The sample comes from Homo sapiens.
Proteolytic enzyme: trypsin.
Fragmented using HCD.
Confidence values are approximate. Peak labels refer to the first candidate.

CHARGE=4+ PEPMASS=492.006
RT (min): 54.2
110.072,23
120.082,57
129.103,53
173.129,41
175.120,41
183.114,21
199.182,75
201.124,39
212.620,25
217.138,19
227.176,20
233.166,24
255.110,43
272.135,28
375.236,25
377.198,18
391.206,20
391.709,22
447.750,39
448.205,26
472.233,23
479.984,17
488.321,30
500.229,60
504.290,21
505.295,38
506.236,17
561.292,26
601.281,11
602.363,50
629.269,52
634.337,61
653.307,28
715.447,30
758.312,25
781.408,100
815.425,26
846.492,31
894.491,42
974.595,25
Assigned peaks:
m/z 505.30: y4
m/z 634.34: y5
m/z 781.41: y6
m/z 391.21: y6 2+
m/z 894.49: y7
m/z 447.75: y7 2+
m/z 504.29: y8 2+
m/z 272.14: b2
m/z 500.23: b4
m/z 629.27: b5
m/z 758.31: b6
m/z 129.10: y1-H2O
m/z 255.11: b2-NH3
m/z 472.23: a4
m/z 601.28: a5
m/z 173.13: int(SL-CO)
m/z 183.11: int(SL-H2O)
m/z 199.18: int(LL-CO)
m/z 201.12: int(SL)
m/z 227.18: int(LL)
m/z 120.08: imm F
Interpretation: DRPMEESLLLFEAMRK
Est. probability: 99%
Monoisotopic mass: 1963.9860 Da
Explained intensity: 63%
Backbone bonds with an ion: 9 of 15
Source protein: Glutamine--tRNA ligase (QARS1, P47897)
Location: 377-392
Species: Homo sapiens